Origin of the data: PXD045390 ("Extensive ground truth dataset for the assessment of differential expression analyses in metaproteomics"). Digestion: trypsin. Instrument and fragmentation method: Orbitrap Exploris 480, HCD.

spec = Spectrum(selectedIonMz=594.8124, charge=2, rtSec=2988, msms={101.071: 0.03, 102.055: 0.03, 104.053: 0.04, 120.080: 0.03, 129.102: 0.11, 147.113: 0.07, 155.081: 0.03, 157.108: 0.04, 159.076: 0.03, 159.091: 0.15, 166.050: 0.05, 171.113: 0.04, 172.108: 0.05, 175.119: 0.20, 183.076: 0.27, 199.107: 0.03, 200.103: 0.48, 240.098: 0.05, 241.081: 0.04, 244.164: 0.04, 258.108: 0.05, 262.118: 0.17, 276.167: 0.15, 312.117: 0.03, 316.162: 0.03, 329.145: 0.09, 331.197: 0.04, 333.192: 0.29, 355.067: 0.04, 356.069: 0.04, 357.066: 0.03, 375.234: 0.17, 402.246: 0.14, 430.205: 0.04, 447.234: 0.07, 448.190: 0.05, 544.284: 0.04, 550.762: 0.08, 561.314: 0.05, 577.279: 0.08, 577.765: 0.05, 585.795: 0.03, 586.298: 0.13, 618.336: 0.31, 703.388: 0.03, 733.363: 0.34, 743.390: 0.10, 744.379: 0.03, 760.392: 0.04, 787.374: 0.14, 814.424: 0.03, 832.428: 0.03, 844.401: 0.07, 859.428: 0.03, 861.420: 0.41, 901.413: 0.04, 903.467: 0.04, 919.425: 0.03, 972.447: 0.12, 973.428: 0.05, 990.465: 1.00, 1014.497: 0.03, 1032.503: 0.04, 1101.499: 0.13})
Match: GAAMVLEDARR
Match confidence: 0.45
Other candidates: RGLTPAMEGTR, probability 0.10; other, probability 0.45
More than one peptide fits the precursor and some of the fragments.
Observed mass: 1187.610 Da
Peak assignments (best match): y1 175.119, b3 200.103, b5 430.205, b8 787.374, b10 1014.497, y1-H2O 157.108, a2 101.071, a3 172.108, parent-H2O^2 585.795, parent-NH3^2 586.298, immonium E 102.055, immonium M 104.053
Probably co-isolated: AQEQDGWVTR/2 at m/z 595.28, with y2 276.167, b3 329.145, y3 375.234, y4 561.314, y5 618.336, y6 733.363, y7 861.420, y8 990.465